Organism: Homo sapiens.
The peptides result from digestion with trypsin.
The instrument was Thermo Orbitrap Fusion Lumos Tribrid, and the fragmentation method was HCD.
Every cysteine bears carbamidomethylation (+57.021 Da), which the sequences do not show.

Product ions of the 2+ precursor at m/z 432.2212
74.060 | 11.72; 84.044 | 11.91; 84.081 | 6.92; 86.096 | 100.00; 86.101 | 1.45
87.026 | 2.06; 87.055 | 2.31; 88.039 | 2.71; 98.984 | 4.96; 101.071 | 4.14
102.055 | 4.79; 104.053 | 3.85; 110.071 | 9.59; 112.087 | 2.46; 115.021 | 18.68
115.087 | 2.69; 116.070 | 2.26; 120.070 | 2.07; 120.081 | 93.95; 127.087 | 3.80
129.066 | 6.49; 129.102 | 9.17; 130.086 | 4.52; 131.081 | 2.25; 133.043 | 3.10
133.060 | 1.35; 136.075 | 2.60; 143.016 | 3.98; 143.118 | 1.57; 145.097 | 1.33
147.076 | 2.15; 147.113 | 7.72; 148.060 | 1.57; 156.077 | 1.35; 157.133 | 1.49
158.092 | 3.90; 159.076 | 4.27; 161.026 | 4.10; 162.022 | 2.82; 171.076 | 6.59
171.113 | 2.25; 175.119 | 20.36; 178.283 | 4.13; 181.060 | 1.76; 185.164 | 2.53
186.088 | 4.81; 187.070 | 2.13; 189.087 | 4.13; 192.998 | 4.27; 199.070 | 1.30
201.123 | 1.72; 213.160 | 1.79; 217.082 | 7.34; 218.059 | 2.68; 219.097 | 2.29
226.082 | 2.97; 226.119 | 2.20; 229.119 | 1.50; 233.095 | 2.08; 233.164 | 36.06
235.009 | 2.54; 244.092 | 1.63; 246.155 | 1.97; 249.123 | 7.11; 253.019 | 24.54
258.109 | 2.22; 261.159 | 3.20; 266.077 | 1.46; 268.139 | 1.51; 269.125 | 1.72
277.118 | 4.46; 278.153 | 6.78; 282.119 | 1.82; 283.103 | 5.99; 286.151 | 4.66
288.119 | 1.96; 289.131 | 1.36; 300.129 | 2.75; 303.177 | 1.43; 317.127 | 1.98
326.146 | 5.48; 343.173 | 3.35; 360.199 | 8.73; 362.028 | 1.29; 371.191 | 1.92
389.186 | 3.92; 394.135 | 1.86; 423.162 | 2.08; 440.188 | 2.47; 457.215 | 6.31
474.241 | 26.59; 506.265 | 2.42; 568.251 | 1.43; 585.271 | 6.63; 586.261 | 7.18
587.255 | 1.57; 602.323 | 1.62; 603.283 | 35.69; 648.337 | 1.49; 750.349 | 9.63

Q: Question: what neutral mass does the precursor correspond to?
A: 862.428 Da, from (m/z − 1.00728) × 2.

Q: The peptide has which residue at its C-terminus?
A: It is arginine (R).

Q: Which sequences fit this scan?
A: LFENGQR (secure)

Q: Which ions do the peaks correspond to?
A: 84.044 = imm(E-H2O) | 86.096 = imm(L/I) | 87.055 = imm(N) | 101.071 = imm(Q) | 102.055 = imm(E) | 112.087 = imm(R-NH3) | 120.081 = imm(F) | 158.092 = y1-NH3 | 175.119 = y1 | 186.088 = internal-GQ | 226.082 = internal-EN-H2O | 233.164 = a2 | 244.092 = internal-EN | 249.123 = internal-FE-CO | 261.159 = b2 | 277.118 = internal-FE | 286.151 = y2-NH3 | 300.129 = internal-NGQ | 303.177 = y2 | 343.173 = y3-NH3 | 360.199 = y3 | 457.215 = y4-NH3 | 474.241 = y4 | 585.271 = y5-H2O | 586.261 = y5-NH3 | 603.283 = y5 | 750.349 = y6